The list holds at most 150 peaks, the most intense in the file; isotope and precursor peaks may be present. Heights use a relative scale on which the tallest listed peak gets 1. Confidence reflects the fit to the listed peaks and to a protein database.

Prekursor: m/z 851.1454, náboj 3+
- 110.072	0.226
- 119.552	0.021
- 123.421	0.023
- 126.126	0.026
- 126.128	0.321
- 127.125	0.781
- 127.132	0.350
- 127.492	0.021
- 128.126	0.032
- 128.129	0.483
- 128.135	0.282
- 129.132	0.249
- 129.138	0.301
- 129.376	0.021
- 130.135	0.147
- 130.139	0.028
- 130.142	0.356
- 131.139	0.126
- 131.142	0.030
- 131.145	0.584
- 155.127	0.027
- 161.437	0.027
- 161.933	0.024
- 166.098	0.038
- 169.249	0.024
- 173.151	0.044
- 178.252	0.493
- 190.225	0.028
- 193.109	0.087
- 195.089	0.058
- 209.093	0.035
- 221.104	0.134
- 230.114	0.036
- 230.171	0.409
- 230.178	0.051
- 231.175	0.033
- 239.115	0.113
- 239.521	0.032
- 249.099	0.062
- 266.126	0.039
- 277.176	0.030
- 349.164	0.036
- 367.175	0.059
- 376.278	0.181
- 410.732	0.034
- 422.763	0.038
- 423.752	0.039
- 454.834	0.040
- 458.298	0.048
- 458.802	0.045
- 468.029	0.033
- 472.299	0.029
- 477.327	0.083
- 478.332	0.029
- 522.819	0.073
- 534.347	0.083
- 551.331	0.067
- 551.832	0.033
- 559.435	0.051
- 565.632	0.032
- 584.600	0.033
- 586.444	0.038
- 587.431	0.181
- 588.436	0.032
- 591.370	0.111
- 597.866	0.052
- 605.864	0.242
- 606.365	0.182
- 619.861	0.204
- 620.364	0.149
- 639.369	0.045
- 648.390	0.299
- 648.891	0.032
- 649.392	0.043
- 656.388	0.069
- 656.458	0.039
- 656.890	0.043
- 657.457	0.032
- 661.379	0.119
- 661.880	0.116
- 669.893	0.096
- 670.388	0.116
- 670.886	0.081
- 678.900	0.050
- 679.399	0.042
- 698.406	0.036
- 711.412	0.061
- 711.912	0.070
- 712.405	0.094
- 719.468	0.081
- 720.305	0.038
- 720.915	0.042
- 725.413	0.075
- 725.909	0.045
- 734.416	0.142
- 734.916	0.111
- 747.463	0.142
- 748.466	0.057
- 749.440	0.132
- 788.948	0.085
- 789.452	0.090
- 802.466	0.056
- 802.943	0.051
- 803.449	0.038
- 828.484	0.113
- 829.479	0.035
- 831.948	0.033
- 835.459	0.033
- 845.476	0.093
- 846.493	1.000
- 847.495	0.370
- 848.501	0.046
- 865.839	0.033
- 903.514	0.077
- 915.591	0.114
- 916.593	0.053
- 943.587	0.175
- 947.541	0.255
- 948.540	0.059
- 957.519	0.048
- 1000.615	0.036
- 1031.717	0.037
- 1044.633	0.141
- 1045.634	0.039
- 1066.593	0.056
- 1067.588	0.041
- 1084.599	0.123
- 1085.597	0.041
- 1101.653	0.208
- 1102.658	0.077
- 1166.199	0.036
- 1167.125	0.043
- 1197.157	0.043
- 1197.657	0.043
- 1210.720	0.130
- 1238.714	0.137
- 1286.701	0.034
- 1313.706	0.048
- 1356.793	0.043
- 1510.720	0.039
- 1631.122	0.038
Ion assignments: H immonium (110.072), reporter (126.126), reporter (126.128), reporter (127.125), reporter (127.132), reporter (128.126), reporter (128.129), reporter (128.135), reporter (129.132), reporter (129.138), reporter (130.135), reporter (130.139), reporter (130.142), reporter (131.139), reporter (131.142), reporter (131.145), GH internal (195.089), HT-H2O internal (221.104), TQ internal (230.114), whole tag (230.171), whole tag isotope (231.175), HT internal (239.115), QH internal (266.126), HTQ-H2O internal (349.164), HTQ internal (367.175), y(1) (376.278), b(3)++ (422.763), y(7)++ (423.752), b(4)++ (472.299), y(2) (477.327), y(2) isotope (478.332), b(5)++ (522.819), y(3) (534.347), b(6)++ (551.331), b(6)++ isotope (551.832), a(1) (559.435), b(1) (587.431), b(1) isotope (588.436), y(4) (591.370), b(7)++ (619.861), b(7)++ isotope (620.364), y(5) (648.390), y(5) isotope (649.392), b(8)-H2O++ (661.379), b(8)-H2O++ isotope (661.880), b(8)++ (670.388), b(8)++ isotope (670.886), a(2) (719.468), b(9)-H2O++ (725.413), b(9)-H2O++ isotope (725.909), b(9)++ (734.416), b(9)++ isotope (734.916), b(2) (747.463), b(2) isotope (748.466), y(6) (749.440), b(10)++ (802.943), b(10)++ isotope (803.449), y(7)-H2O (828.484), y(7) (846.493), y(7) isotope (847.495), y(7) 2nd isotope (848.501), a(4) (915.591), a(4) isotope (916.593), b(4) (943.587), y(8) (947.541), y(8) isotope (948.540), b(5) (1044.633), b(5) isotope (1045.634), y(9)-H2O (1066.593), y(9)-H2O isotope (1067.588), y(9) (1084.599), y(9) isotope (1085.597), b(6) (1101.653), b(6) isotope (1102.658), a(7) (1210.720), b(7) (1238.714), y(11) (1313.706)
Assignment: (tmt)-K(tmt)C(cam)PVTGHTQHTPTGGGTK(tmt)
ID confidence: firm
Elemental formula: C101[13C]12H186N29[15N]3O32S | Explained intensity: 76% | Backbone bonds with an ion: 17 of 17 | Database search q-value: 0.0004 | Protein match: Catalase-peroxidase (katG, Q24YU1) | Organism: Desulfitobacterium hafniense | Observed mass: 2550.414 Da | Order taken from the database: none

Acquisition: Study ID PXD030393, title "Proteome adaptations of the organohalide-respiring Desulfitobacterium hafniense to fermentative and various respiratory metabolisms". Sampled organism(s): Desulfitobacterium hafniense DCB-2. Experimental condition: strain: DCB-2; material: cells; extract: OFF-Gel peptide fraction; fraction: 12. The proteins underwent trypsin digestion. Fragmentation was carried out by HCD, with Orbitrap Fusion Lumos as the instrument.